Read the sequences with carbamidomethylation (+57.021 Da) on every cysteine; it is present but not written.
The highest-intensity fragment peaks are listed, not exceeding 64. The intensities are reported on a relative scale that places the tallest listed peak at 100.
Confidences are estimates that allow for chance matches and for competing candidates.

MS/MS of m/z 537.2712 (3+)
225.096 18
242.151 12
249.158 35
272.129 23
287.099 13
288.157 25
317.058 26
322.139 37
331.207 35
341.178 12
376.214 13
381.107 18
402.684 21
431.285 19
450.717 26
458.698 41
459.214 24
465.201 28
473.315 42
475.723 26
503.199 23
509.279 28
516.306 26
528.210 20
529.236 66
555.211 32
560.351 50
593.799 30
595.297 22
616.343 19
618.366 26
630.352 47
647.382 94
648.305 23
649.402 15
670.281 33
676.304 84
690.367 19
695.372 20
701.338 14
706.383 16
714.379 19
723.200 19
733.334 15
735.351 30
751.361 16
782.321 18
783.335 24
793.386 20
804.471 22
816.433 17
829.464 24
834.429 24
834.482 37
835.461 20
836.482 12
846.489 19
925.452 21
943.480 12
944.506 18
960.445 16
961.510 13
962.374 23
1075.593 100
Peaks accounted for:
  473.315 y4
  560.351 y5
  647.382 y6
  529.236 b5
  676.304 b6
  630.352 y6-NH3
  816.433 y7-NH3
  648.305 a6
  288.157 int(SSL)
Peptide: REDAGFTWSSLRGK, probability 0.90
Elemental formula: C70H108N22O22
Matched intensity: 26%
Cleavages seen: 5 of 13

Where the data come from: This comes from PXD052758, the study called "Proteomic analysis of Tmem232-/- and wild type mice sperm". The sample analysed here came from Mus musculus. Sample conditions: material: sperm from caudal epididymis; time: 8 weeks old; multiplexed genotypes: Tmem232 knockout and wild type. Enzyme: trypsin. Spectra were acquired on timsTOF Pro. Note that fragments of known charge are reported as if singly charged.